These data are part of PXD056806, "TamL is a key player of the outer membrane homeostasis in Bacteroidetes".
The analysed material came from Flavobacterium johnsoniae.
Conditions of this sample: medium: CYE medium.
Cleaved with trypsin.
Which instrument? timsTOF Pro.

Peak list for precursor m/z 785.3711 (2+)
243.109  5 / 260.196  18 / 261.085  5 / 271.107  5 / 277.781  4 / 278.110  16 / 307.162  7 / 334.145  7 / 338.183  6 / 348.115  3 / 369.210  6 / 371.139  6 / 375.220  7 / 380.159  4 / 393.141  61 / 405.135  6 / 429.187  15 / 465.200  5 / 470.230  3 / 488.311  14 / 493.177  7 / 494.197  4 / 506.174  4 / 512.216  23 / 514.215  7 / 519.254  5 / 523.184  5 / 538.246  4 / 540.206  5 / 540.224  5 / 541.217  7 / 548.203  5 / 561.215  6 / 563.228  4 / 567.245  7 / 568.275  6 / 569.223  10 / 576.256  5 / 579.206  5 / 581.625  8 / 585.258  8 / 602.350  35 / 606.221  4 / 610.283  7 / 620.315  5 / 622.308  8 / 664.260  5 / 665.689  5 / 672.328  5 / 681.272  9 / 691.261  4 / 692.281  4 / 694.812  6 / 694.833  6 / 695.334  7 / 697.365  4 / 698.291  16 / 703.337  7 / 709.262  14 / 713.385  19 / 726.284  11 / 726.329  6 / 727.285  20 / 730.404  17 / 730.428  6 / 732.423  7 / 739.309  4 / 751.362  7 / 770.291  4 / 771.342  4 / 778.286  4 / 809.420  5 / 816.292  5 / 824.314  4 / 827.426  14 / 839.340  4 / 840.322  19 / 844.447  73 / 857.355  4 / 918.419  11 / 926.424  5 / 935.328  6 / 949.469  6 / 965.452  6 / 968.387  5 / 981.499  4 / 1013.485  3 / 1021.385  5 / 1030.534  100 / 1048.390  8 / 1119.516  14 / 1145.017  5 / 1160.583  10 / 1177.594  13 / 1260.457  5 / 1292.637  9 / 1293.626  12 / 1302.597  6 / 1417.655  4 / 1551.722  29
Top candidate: YNDFWNQNIDIK
How sure: high, 99%
Mods: none
Mass error: +1.1 ppm
Neutral mass: 1568.728 Da
Assigned peaks: 1030.534 (y(8)), 844.447 (y(7)), 393.141 (b(3)), 602.350 (y(5)), 713.385 (y(6)-NH3), 840.322 (b(6)), 260.196 (y(2)), 730.404 (y(6)), 698.291 (a(5)), 278.110 (b(2)), 429.187 (internal WNQ), 709.262 (b(5)-NH3), 827.426 (y(7)-NH3), 488.311 (y(4)), 1177.594 (y(9)), 726.284 (b(5)), 1160.583 (y(9)-NH3), 1292.637 (y(10)), 375.220 (y(3)), 695.334 (y(11)-NH3^2+), 694.833 (y(11)-H2O^2+), 968.387 (b(7)), 243.109 (internal NQ), 261.085 (b(2)-NH3), 540.206 (b(4)), 523.184 (b(4)-NH3), 576.256 (internal FWNQ), 470.230 (internal NQNI), 1013.485 (y(8)-NH3)